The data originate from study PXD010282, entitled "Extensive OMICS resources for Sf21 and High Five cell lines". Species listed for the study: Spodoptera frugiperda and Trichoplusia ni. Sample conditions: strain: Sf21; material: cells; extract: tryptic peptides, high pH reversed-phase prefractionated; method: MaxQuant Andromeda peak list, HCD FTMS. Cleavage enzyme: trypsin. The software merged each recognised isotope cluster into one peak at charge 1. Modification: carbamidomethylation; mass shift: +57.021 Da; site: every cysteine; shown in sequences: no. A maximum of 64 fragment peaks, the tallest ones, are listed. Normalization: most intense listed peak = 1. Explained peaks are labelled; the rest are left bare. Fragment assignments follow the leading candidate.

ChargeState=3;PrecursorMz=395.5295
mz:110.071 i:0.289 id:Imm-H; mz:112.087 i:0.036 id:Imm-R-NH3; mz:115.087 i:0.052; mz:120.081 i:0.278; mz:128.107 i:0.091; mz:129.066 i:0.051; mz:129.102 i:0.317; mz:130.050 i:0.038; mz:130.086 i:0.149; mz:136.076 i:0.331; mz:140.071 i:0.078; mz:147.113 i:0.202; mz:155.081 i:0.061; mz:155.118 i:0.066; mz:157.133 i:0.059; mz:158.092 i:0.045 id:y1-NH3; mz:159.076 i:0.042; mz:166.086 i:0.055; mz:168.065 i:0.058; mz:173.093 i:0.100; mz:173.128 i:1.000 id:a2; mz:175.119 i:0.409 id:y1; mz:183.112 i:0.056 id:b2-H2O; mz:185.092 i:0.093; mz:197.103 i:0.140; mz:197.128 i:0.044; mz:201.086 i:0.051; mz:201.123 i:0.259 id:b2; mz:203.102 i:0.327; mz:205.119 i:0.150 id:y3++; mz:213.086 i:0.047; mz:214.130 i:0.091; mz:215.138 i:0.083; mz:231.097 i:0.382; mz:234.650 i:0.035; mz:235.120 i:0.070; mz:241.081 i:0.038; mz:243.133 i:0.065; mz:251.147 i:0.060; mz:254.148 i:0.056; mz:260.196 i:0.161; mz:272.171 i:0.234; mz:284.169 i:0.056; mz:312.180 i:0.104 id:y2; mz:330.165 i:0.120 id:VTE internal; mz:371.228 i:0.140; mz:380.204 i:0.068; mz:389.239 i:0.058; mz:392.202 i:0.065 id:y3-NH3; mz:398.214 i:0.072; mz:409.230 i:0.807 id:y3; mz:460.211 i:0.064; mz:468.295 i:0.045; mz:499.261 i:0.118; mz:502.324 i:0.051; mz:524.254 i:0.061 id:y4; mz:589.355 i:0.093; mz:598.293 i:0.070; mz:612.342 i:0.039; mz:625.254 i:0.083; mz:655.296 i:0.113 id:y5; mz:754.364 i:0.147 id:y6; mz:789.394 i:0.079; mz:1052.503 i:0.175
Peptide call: TVTEVMDPHR
Assignment confidence: 99%
PTMs: none
Elemental formula: C49H81N15O17S
Precursor error: +0.9 ppm
Matched intensity: 41%
Bond coverage: 7 of 9
Precursor neutral mass: 1183.567 Da
Order not fixed by the main ion series: T1-V2, T3-E4